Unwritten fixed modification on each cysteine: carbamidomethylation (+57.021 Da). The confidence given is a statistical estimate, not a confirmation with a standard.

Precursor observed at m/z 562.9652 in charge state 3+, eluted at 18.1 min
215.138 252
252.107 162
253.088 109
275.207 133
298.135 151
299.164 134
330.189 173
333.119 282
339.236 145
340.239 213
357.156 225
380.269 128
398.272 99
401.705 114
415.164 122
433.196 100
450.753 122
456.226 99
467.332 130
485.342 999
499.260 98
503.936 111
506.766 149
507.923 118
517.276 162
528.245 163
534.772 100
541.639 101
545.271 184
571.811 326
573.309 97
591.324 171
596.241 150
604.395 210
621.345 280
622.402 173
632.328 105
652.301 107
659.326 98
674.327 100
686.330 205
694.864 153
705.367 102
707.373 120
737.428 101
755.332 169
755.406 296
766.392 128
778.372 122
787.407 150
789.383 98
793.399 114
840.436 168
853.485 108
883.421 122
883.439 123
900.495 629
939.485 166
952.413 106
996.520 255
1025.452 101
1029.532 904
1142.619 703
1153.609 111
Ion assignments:
- y2 +KK, 275.207
- y4 +PL, 485.342
- y5 +H, 622.402
- y6 +D, 737.428
- y7 +Y, 900.495
- y7^2, 450.753
- y8 +E, 1029.532
- y9 +L, 1142.619
- y9^2, 571.811
- y10^2 +V, 621.345
- y11^2 +M(+15.99), 694.864
- b5, 545.271
- b7 +LE, 787.407
- y4-18, 467.332
- y8-17^2, 506.766
- b5-17, 528.245
- a5, 517.276
- int(PLK), 339.236
Suggested sequence: LGQM(+15.99)VLEYDHPLKK (confidence 99%)
PTMs: oxidation on M4
Molecular formula: C76H123N19O22S
Calculated monoisotopic mass: 1685.8811 Da
Precursor error: -4.3 ppm
Explained intensity: 46%
Backbone bonds with an ion: 9 of 13
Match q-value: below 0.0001
Protein match: Nck-associated protein 1-like (Nckap1l, Q8K1X4)
Protein's organism: Mus musculus
Neutral mass: 1685.874 Da

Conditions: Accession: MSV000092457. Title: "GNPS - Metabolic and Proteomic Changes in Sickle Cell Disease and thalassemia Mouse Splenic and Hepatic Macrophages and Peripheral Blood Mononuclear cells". The sample analysed here came from Mus musculus. Sample conditions: material: spleen macrophages; health: beta-thalassemia; genotype: Hbbth3/+ (heterozygous beta1/beta2 globin deletion). Peptides were produced with trypsin as the protease. What were the spectra measured on? timsTOF Pro 2.